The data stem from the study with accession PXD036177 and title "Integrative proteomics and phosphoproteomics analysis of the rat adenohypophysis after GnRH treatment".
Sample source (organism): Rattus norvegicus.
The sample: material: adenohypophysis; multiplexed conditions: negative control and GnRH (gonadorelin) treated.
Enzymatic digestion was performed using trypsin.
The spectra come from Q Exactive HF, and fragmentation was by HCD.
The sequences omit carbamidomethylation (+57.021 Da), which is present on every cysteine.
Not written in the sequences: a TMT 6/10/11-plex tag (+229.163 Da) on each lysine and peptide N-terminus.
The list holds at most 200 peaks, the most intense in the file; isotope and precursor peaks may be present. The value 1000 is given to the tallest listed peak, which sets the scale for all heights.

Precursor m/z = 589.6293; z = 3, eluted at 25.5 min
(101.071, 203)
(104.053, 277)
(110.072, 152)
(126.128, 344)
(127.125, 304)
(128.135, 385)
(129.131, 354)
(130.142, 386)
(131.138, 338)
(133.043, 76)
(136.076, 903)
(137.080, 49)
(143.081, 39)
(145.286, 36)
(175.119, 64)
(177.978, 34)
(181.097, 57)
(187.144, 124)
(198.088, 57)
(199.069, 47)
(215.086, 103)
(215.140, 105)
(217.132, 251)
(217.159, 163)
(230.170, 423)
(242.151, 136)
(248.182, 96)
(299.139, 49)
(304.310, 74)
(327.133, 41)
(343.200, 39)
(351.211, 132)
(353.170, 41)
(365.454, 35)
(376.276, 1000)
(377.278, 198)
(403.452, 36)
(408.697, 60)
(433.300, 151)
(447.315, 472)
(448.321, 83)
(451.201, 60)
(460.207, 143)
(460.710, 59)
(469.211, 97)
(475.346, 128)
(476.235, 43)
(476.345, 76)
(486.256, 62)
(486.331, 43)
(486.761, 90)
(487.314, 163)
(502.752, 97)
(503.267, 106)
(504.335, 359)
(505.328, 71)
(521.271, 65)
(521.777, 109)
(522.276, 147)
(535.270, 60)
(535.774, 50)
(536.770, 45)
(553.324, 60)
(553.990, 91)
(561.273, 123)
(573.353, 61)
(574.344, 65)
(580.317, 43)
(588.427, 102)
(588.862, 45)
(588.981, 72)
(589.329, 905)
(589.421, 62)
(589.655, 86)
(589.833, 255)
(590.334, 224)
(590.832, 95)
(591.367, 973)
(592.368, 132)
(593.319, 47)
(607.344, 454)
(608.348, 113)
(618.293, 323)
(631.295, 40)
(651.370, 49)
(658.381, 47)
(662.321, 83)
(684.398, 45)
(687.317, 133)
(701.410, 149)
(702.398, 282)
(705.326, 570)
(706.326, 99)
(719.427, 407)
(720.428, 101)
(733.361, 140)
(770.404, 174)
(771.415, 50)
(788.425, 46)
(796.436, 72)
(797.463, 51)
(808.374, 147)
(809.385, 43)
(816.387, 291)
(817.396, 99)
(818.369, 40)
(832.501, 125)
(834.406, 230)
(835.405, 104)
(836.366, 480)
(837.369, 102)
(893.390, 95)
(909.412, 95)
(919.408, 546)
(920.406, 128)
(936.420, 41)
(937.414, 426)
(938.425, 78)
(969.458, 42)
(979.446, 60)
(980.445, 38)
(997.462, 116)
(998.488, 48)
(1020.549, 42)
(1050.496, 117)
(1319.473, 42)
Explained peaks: y1 +K 376.28, y2 +A 447.32, y3 +C 607.34, y4 +Y 770.40, b3 +SED 561.27, b4 +T 662.32, b5 +A 733.36, b6 +T 834.41, b7 +Y 997.46, b6-H2O 816.39, immonium C(cam) 133.04, immonium Y 136.08, whole tag 230.17, reporter 126.13, reporter 127.13, reporter 128.14, reporter 129.13, reporter 130.14, reporter 131.14, immonium Y+i 137.08, y1+i 377.28, y2+i 448.32, y3+i 608.35, y4+i 771.42, b6-H2O+i 817.40, b6+i 835.41
Peptide matches:
#1 SEDTATYYCAK (0.99)
Chemical formula: C71[13C]8H121N15[15N]2O26S
Monoisotopic mass: 1765.8598 Da
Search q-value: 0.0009
Neutral mass: 1765.866 Da
Stretches of unproven order: S1-D3
Likely also present: GTDDSMTLQSQK (3+, m/z 590.31): b3 503.27, y2 504.34, y3 591.37, b4 618.29, b5 705.33, y4 719.43, b6 836.37, b7 937.41, b8 1050.50